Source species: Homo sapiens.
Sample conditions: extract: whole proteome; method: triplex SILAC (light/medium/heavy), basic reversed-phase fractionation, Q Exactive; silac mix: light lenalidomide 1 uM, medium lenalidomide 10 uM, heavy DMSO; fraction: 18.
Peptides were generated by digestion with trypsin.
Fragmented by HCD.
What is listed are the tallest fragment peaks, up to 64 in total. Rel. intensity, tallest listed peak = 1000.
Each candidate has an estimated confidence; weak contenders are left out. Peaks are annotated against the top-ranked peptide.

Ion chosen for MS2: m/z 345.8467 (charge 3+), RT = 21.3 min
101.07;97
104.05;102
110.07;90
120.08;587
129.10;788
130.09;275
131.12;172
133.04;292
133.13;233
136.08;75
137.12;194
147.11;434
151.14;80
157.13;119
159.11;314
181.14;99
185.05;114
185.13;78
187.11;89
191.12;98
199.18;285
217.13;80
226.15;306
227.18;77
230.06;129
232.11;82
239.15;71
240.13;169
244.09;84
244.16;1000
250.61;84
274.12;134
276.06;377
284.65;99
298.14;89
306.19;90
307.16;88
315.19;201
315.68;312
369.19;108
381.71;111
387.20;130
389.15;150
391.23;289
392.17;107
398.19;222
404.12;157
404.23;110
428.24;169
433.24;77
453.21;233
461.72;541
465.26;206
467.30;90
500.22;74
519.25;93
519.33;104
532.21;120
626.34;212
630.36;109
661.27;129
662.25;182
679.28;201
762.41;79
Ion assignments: 147.11 y1 +K, 244.16 y2 +P, 391.23 y3 +F, 519.33 y4 +K, 762.41 y6 +DQ, 381.71 y6^2+, 461.72 y7^2+ +C[Carbamidomethyl], 274.12 b2 +LC[Carbamidomethyl], 389.15 b3 +D, 129.10 y1-18, 130.09 y1-17, 226.15 y2-18, 630.36 y5-17, 315.68 y5-17^2+, 453.21 y7-17^2+, 404.12 int C[Carbamidomethyl]DQ, 404.23 int QKF, 519.25 int DQKF, 532.21 int C[Carbamidomethyl]DQK, 101.07 immonium Q, 120.08 immonium F, 133.04 immonium C(cam)
Proposed peptides: {"LC[Carbamidomethyl]DQKFPK": "99%"}
PTMs: carbamidomethylation on C2
Protein's organism: Homo sapiens
Measured neutral mass: 1034.518 Da
Order not fixed by the main ion series: none